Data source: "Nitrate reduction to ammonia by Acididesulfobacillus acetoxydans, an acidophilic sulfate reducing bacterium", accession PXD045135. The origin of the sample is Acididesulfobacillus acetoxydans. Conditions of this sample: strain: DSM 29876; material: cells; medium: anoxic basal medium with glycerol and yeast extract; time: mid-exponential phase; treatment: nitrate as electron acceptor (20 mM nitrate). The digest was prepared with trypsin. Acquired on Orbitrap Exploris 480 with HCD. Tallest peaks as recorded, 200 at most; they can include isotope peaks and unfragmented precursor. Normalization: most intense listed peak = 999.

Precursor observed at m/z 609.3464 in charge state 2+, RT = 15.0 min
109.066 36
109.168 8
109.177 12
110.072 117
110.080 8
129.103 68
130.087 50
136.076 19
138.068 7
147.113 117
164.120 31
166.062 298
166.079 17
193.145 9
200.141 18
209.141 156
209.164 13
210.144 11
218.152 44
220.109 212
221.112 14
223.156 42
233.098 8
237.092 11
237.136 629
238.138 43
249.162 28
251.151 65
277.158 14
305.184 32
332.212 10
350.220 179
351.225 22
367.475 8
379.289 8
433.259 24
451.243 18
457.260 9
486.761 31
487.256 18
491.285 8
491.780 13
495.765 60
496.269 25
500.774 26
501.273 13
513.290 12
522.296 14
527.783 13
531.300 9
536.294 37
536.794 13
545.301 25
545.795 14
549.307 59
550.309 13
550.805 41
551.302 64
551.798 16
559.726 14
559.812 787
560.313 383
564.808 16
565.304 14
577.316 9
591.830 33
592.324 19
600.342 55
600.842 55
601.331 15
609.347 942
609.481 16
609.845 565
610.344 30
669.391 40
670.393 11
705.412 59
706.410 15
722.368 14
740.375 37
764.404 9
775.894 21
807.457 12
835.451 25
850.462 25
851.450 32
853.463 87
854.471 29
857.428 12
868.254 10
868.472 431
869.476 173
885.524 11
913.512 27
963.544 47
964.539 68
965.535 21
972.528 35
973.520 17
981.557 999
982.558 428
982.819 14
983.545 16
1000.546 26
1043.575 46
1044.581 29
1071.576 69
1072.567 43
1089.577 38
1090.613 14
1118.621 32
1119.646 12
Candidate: VHLYRPFSAK (99%)
Mods: none; Formula: C58H88N16O13; Precursor error: +5.4 ppm; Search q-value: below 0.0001; Source protein: Pyruvate:ferredoxin oxidoreductase (DEACI_1060, A0A8S0XVN2); Position in protein: 302-311; Taxon: Acididesulfobacillus acetoxydans; Neutral mass: 1216.678 Da; Order not shown by the fragments: P6-F7
Explained peaks:
  147.113 y1
  218.152 y2
  305.184 y3
  549.307 y5
  705.412 y6
  868.472 y7
  981.557 y8
  491.285 y8²⁺
  1118.621 y9
  559.812 y9²⁺
  237.136 b2
  350.220 b3
  513.290 b4
  669.391 b5
  913.512 b7
  457.260 b7²⁺
  1000.546 b8
  500.774 b8²⁺
  1071.576 b9
  536.294 b9²⁺
  129.103 y1-H2O
  130.087 y1-NH3
  200.141 y2-H2O
  531.300 y5-H2O
  850.462 y7-H2O
  851.450 y7-NH3
  963.544 y8-H2O
  964.539 y8-NH3
  550.805 y9-H2O²⁺
  551.302 y9-NH3²⁺
  332.212 b3-H2O
  527.783 b9-NH3²⁺
  209.141 a2
  600.342 prec-H2O²⁺
  609.347 prec²⁺
  223.156 internal HL-CO
  249.162 internal LY-CO
  251.151 internal HL
  277.158 internal LY
  433.259 internal LYR
  110.072 H immonium
  136.076 Y immonium
  210.144 a2+i
  238.138 b2+i
  351.225 b3+i
  501.273 b8²⁺+i
  536.794 b9²⁺+i
  550.309 y5+i
  560.313 y9²⁺+i
  600.842 prec-H2O²⁺+i
  609.845 prec²⁺+i
  610.344 prec²⁺+2i
  670.393 b5+i
  706.410 y6+i
  869.476 y7+i
  965.535 y8-NH3+i
  982.558 y8+i